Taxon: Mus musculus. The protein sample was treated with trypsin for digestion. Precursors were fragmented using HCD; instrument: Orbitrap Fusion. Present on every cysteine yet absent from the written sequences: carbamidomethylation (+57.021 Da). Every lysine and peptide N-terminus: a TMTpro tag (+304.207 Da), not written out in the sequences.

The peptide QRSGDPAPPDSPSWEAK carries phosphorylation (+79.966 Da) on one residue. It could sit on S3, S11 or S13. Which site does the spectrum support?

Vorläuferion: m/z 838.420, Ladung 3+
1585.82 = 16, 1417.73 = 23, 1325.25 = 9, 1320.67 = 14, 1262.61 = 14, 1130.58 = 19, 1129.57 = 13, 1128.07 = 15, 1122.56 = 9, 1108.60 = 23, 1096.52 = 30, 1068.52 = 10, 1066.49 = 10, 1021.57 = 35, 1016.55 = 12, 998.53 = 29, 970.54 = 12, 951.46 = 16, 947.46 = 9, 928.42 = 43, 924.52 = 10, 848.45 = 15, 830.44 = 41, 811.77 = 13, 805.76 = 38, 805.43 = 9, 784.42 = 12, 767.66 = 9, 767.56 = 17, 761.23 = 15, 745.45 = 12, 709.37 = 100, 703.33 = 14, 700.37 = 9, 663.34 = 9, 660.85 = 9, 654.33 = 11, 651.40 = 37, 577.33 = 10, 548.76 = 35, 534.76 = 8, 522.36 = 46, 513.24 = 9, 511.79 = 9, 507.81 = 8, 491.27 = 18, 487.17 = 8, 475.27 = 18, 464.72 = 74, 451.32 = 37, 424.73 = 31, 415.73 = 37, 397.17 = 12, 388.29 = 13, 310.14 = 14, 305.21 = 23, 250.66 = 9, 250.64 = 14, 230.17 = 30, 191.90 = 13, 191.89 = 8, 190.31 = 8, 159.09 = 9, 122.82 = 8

The position is S3, as in QRS(+79.97)GDPAPPDSPSWEAK. The ion evidence from b5^2 at 464.72, y10^2 at 709.37 and b5 at 928.42 matches a modified S3 and not a modification on S11. Ion(s) b5^2 at 464.72, y10^2 at 709.37 and b5 at 928.42: match for S3, no match for S13.

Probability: 99%
Assigned peaks: y1 (451.32), y2 (522.36), y3 (651.40), y5 (924.52), y6 (1021.57), y7 (1108.60), y9 (1320.67), y9^2 (660.85), y10 (1417.73), y10^2 (709.37), y12 (1585.82), b5 (928.42), b5^2 (464.72), b6^2 (513.24), b7 (1096.52), b7^2 (548.76), b10^2 (703.33), y10-H2O^2 (700.37), b5-H3PO4 (830.44), b5-H3PO4^2 (415.73), b7-H3PO4 (998.53), b10-H3PO4^2 (654.33), b15-H3PO4^2 (947.46), a7 (1068.52), parent-H3PO4^3 (805.76), internal-PPD (310.14), internal-PPDS (397.17), imm(W) (159.09), cleaved tag (305.21)